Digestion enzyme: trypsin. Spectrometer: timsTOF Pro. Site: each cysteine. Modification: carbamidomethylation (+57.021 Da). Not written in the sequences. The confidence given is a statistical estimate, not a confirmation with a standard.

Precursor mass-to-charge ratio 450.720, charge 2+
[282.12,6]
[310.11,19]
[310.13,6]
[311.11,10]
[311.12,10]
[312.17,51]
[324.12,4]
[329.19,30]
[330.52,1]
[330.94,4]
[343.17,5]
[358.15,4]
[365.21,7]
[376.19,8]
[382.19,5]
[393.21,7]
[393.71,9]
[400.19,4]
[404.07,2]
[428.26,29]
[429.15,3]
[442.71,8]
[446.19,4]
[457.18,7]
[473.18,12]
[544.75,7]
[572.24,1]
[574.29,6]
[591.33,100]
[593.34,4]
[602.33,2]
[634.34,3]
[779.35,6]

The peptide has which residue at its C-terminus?
R (arginine).

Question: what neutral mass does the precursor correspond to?
The expression (m/z − 1.00728) × 2 evaluates to 899.425 Da.

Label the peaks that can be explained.
a3 282.12
b3 310.11
y3-NH3 312.17
y3 329.19
int GHY 358.15
y7++ 393.21
y4 428.26
b4 473.18
b5 572.24
y5-NH3 574.29
y5 591.33

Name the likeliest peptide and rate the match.
1) DGHYVPGR (0.99)

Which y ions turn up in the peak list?
y3, y4, y5 and y7.

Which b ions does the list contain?
b3, b4 and b5.

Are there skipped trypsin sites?
Count: 0.